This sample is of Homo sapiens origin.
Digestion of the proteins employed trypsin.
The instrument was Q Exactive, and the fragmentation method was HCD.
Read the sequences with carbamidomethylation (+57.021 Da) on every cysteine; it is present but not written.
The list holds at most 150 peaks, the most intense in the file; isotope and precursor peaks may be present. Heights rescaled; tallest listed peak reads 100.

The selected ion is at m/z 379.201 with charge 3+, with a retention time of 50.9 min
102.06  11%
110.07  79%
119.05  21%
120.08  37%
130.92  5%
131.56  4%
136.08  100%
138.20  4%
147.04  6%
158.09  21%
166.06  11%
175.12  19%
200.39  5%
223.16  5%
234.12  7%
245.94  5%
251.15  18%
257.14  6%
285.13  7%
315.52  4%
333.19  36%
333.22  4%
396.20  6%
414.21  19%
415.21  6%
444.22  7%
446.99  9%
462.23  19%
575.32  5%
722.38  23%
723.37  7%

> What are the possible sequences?
  YLHFLEGTR (very strong)

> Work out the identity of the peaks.
136.08 immonium Y
110.07 immonium H
120.08 immonium F
333.19 y3
722.38 y6
158.09 y1-NH3
462.23 y4
414.21 b3
175.12 y1
251.15 LH internal
102.06 immonium E
444.22 y4-H2O
285.13 HF internal
415.21 b3+i
396.20 b3-H2O
257.14 HF-CO internal
223.16 LH-CO internal
575.32 y5

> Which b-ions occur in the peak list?
b3.

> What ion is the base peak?
Ion: immonium Y. m/z: 136.08. Corresponds to the immonium ion of tyrosine.

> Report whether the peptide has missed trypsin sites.
There are none.